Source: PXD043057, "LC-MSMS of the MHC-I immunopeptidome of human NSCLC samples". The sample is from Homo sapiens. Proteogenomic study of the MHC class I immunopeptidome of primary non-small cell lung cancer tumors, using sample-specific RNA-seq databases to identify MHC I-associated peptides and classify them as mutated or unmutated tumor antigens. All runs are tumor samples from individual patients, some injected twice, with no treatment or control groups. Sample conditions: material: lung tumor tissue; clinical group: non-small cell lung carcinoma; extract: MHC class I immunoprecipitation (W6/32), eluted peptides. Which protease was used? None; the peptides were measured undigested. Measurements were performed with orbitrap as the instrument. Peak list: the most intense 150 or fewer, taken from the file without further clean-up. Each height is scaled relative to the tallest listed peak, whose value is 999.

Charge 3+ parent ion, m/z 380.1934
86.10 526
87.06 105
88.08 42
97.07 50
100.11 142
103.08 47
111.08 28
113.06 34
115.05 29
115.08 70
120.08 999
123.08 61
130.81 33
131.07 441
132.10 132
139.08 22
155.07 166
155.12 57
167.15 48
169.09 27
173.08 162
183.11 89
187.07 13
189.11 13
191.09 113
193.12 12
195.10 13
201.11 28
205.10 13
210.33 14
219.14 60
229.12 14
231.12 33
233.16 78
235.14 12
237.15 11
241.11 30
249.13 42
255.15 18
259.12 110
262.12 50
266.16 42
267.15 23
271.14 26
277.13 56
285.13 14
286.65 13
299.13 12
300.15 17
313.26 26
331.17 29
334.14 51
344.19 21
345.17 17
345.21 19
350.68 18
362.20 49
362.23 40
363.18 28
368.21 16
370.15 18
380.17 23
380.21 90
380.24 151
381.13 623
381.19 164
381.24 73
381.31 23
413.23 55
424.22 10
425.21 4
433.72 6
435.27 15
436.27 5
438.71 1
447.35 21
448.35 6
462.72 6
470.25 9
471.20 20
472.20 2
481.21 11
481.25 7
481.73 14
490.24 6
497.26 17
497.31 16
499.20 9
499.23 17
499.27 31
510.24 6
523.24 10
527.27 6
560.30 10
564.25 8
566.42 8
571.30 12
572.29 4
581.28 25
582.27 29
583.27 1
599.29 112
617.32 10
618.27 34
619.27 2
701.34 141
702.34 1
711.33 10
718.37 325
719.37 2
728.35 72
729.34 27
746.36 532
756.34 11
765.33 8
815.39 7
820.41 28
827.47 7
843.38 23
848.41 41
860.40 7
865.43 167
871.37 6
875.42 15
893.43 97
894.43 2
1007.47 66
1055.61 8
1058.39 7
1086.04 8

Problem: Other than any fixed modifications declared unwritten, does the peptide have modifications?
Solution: Modifications to report: none.

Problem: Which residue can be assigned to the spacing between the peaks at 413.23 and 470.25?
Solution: The difference is 57.02, which corresponds to glycine (G), residue mass 57.02.

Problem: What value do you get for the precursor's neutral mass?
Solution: 1137.558 Da, from (m/z − 1.00728) × 3.

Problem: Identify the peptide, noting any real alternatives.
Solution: KHFGEFFNL
How sure: 99%

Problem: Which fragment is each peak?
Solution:
imm L/I 86.10
imm N 87.06
imm F 120.08
y1 132.10
int GE 187.07
int FG 205.10
y2-NH3 229.12
b2-NH3 249.13
int FN 262.12
b2 266.16
int HF 285.13
b5^2 300.15
int FGE 334.14
b3 413.23
b7-NH3^2 438.71
b4 470.25
int HFGE 471.20
int FGEF 481.21
a5 571.30
b5-H2O 581.28
b5-NH3 582.27
b5-NH3 13C 583.27
b5 599.29
a6 718.37
a6 13C 719.37
b6-H2O 728.35
b6-NH3 729.34
b6 746.36
a7 865.43
b7-H2O 875.42
b7 893.43
b7 13C 894.43
b8 1007.47

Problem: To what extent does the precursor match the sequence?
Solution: Error in ppm: -2.1 (calculated m/z 380.1942).

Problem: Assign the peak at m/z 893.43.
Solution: Peak m/z 893.43 -> b7: the first 7 residues (KHFGEFF), charge 1+.

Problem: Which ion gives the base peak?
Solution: m/z 120.08 = imm F; the immonium ion of phenylalanine.

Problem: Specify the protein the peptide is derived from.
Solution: Interferon-induced GTP-binding protein Mx2 (MX2, P20592), residues 537 to 545.